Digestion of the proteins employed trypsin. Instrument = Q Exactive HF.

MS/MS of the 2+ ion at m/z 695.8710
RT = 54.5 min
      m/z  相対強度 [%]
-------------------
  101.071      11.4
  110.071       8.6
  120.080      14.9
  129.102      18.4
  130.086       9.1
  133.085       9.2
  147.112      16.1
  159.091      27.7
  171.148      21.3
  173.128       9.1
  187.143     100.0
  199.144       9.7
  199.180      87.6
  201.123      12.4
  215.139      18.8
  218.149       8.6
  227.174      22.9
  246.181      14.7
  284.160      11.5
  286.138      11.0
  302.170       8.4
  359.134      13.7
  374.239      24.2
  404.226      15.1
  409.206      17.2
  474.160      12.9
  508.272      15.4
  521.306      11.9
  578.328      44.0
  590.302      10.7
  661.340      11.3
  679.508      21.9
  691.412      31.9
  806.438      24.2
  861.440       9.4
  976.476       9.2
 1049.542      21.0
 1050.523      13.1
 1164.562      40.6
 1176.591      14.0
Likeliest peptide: ILDGWDIGFGAVK
P(correct): 99%
Calculated mass: 1389.7293 Da | Precursor error: -1.3 ppm | Matched intensity: 55% | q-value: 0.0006 | Residues whose order the peaks leave open: G4-W5, G10-A11
Ion assignments:
imm(F) 120.08
y1-H2O 129.10
y1-NH3 130.09
y1 147.11
imm(W) 159.09
a2 199.18
b2 227.17
y2 246.18
int(LDG) 286.14
int(DGW) 359.13
y4 374.24
int(DGWD) 474.16
y5 521.31
y6 578.33
y7 691.41
y8 806.44
y10 1049.54
y11 1164.56